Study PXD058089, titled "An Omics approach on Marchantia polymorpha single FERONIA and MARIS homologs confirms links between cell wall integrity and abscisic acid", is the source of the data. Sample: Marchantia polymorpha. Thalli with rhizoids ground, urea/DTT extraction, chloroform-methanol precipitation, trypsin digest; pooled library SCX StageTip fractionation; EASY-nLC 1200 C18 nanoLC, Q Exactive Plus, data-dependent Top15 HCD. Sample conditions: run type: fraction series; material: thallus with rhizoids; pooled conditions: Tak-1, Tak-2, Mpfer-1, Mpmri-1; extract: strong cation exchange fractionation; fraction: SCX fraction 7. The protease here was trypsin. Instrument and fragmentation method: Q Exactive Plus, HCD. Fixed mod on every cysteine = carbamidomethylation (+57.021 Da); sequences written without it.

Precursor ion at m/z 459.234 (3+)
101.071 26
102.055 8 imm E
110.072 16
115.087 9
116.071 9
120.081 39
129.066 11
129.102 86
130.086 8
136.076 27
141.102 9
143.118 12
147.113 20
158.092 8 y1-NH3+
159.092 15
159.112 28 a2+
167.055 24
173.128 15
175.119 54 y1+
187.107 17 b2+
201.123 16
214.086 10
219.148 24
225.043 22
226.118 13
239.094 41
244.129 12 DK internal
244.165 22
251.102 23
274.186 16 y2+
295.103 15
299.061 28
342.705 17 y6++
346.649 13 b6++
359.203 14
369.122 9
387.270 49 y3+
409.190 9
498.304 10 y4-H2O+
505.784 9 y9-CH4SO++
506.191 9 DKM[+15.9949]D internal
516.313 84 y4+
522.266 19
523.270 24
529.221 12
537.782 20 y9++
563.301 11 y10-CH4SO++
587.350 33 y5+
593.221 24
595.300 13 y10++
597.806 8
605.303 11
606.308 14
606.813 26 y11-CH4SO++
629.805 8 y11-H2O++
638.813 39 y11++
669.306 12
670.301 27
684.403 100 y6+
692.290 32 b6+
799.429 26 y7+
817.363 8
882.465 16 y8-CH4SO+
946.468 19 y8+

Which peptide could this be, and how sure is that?
1. VSDKM[+15.9949]DPAELVR, secure

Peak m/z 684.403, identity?
What appears at m/z 684.403 is y6+, namely the last 6 residues (PAELVR), charge 1+.

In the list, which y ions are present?
y1, y2, y3, y4, y5, y6, y7, y8, y9, y10 and y11.

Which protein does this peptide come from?
Phospho-2-dehydro-3-deoxyheptonate aldolase (AXG93_4346s1040, A0A176WRX1), residues 367 to 378.